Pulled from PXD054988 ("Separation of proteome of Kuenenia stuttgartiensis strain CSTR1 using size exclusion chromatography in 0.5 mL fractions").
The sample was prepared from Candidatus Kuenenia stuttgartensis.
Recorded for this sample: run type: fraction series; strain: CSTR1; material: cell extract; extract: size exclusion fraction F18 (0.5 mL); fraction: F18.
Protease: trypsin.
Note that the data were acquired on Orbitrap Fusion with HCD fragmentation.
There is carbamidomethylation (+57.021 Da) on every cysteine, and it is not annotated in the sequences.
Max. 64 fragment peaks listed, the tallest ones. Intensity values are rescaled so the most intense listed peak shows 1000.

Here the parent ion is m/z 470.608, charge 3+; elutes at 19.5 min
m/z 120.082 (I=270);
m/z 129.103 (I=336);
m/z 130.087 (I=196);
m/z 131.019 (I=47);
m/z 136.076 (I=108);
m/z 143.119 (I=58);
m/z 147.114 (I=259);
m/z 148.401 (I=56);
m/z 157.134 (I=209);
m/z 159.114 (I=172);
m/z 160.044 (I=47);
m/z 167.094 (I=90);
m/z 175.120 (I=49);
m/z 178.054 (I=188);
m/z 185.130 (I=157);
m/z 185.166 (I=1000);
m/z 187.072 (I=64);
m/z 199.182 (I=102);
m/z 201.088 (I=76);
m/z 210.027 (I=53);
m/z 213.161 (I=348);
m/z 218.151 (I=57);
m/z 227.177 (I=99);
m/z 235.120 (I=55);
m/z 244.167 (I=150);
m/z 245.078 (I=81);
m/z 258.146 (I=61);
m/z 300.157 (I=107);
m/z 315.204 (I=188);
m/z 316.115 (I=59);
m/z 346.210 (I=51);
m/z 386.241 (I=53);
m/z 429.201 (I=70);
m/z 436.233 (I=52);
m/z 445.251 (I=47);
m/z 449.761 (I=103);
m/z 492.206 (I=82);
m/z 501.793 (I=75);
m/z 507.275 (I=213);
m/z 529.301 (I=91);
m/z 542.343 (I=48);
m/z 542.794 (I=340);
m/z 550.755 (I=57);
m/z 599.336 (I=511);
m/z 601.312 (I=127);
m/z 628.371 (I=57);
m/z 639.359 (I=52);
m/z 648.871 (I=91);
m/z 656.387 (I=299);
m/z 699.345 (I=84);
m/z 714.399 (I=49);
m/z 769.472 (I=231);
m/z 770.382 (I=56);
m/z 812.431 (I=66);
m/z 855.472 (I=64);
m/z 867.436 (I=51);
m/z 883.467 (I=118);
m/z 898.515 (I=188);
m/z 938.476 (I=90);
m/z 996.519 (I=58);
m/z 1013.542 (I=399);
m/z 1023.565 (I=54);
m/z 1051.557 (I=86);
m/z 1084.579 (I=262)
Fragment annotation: y1 at 147.114; y2 at 218.151; y3 at 315.204; y4 at 386.241; y5 at 542.343; y6 at 656.387; y7 at 769.472; y8 at 898.515; y8²⁺ at 449.761; y9 at 1013.542; y9²⁺ at 507.275; y10 at 1084.579; y10²⁺ at 542.794; y11²⁺ at 599.336; y12²⁺ at 648.871; b2 at 213.161; y1-H2O at 129.103; y1-NH3 at 130.087; y6-NH3 at 639.359; y9-NH3 at 996.519; a2 at 185.166; internal LA-CO at 157.134; internal LA at 185.130; internal AD at 187.072; internal DE at 245.078; internal LAD at 300.157; internal ADE at 316.115; internal LADE at 429.201
Suggested sequence: IVLADEINRAPAK (0.99)
PTMs: none
Theoretical neutral mass: 1408.8038 Da
Share of listed intensity explained: 66%
Backbone bonds with an ion: 12 of 12
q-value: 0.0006
From protein: MoxR-like ATPase in aerotolerance operon (KsCSTR_19160, Q1Q2G9)
Residues: 113-125
Observed mass: 1408.802 Da
Order taken from the database: none